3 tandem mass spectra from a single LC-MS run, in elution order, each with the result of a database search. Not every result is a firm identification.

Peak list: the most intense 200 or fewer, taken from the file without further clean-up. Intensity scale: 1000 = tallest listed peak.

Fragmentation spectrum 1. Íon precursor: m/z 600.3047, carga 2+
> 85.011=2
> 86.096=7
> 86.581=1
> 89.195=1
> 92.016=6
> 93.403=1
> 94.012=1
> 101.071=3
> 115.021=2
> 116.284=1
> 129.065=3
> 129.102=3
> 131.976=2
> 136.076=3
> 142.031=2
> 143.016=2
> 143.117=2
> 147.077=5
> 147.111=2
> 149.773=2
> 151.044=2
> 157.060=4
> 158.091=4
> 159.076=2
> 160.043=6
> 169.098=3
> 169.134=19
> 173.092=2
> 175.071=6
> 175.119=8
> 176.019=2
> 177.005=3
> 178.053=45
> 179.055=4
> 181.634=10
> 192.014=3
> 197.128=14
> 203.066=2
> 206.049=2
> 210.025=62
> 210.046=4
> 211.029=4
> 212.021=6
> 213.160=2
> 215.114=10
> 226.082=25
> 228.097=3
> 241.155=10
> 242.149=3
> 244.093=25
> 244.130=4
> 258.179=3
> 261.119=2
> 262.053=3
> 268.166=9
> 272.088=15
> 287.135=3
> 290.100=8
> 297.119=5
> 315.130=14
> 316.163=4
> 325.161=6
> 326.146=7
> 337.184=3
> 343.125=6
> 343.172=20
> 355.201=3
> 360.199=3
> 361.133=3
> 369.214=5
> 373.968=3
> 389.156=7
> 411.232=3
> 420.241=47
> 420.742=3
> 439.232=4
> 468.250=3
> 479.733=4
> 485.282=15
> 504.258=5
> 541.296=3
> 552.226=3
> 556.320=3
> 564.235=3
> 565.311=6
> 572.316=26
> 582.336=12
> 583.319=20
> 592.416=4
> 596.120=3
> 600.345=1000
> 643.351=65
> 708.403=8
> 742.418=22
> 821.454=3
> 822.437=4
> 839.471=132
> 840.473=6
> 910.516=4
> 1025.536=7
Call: SSS[Formyl]APVASPNVR (confidence 90%)
Elemental formula: C49H82N16O19
Calculated mass: 1198.5942 Da
Bonds covered: 8 of 11
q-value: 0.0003
Fragment assignments:
- 147.077: a2
- 157.060: b2-H2O
- 158.091: y1-NH3
- 159.076: int AS
- 169.098: int AP
- 169.134: int PV-CO
- 175.071: b2
- 175.119: y1
- 197.128: int PV
- 203.066: int SS[Formyl]
- 268.166: int APV
- 272.088: b3-H2O
- 290.100: b3
- 343.125: b4-H2O
- 361.133: b4
- 411.232: y8-H2O++
- 420.241: y8++
- 420.742: y8++ 13C
- 468.250: y4-NH3
- 485.282: y4
- 572.316: y5
- 643.351: y6
- 742.418: y7
- 821.454: y8-H2O
- 822.437: y8-NH3
- 839.471: y8
- 840.473: y8 13C
- 910.516: y9
- 1025.536: y10

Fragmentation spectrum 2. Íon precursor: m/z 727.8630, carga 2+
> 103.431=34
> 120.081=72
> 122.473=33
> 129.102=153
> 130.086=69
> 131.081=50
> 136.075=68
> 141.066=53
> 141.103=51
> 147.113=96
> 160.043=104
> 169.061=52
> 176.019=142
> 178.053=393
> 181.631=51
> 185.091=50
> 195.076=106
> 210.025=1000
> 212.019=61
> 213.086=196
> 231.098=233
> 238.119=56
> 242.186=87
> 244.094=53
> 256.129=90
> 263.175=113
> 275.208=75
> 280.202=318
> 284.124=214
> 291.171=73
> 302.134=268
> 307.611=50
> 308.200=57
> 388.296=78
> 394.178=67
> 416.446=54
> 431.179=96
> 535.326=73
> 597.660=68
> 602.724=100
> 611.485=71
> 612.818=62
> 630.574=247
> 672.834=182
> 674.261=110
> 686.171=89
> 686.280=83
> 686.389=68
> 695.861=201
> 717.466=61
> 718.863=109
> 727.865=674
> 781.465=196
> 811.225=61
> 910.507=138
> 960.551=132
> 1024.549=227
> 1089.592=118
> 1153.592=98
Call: [Formyl]-TTAENEFVM[Oxidation]LKK (confidence 75%); alternatively T[Formyl]TAENEFVM[Oxidation]LKK (confidence 5%); alternatively TT[Formyl]AENEFVM[Oxidation]LKK (confidence 5%)
Fragment assignments for the first candidate:
- 120.081: F immonium
- 129.102: y1-H2O
- 130.086: y1-NH3
- 147.113: y1
- 213.086: b2-H2O
- 231.098: b2
- 275.208: y2
- 284.124: b3-H2O
- 302.134: b3
- 388.296: y3
- 394.178: int FVM[Oxidation]
- 431.179: b4
- 535.326: y4
- 612.818: y10++
- 674.261: b6
- 695.861: p-CH4SO++
- 717.466: y6-CH4SO
- 718.863: p-H2O++
- 727.865: p++
- 781.465: y6
- 910.507: y7
- 960.551: y8-CH4SO
- 1024.549: y8
- 1089.592: y9-CH4SO
- 1153.592: y9

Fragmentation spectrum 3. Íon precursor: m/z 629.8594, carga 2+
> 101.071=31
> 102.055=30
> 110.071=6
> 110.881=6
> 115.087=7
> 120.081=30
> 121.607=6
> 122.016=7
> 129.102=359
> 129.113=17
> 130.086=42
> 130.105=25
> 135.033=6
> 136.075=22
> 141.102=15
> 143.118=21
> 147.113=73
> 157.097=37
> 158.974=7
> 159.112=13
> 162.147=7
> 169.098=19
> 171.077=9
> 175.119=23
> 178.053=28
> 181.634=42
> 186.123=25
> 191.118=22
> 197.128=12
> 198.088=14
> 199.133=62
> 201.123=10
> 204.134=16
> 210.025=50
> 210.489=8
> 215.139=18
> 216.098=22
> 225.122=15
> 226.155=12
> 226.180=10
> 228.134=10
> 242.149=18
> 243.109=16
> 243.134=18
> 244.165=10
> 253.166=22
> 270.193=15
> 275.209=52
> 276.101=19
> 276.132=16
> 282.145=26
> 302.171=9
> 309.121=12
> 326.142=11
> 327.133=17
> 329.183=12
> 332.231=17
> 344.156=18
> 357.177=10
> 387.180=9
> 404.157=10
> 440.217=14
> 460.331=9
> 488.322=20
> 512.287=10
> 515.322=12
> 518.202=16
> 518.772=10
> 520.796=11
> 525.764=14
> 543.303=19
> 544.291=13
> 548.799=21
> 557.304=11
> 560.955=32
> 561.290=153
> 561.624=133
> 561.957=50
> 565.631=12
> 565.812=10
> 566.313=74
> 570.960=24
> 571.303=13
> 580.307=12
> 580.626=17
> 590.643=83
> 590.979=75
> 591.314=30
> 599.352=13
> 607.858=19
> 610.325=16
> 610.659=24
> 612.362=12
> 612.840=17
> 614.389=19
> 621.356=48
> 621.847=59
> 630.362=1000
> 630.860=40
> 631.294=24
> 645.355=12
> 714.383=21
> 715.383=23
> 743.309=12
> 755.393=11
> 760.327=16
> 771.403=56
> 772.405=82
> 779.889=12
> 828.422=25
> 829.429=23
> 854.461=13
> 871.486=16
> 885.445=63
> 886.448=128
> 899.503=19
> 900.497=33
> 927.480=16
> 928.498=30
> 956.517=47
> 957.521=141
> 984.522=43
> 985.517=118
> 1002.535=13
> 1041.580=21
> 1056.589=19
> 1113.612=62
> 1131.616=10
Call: LRSEID[Carbamidomethyl]NVKK (confidence 35%)
Fragment assignments:
- 102.055: E immonium
- 129.102: y1-H2O
- 129.113: R immonium
- 130.086: y1-NH3
- 130.105: y1-H2O 13C
- 147.113: y1
- 253.166: b2-NH3
- 270.193: b2
- 275.209: y2
- 488.322: y4
- 599.352: b5
- 621.356: p-NH3++
- 771.403: b6
- 885.445: b7
- 956.517: a8
- 984.522: b8

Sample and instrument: The sample derives from Mus musculus. Digestion: trypsin. Fragmentation by HCD; spectra measured on Orbitrap Eclipse.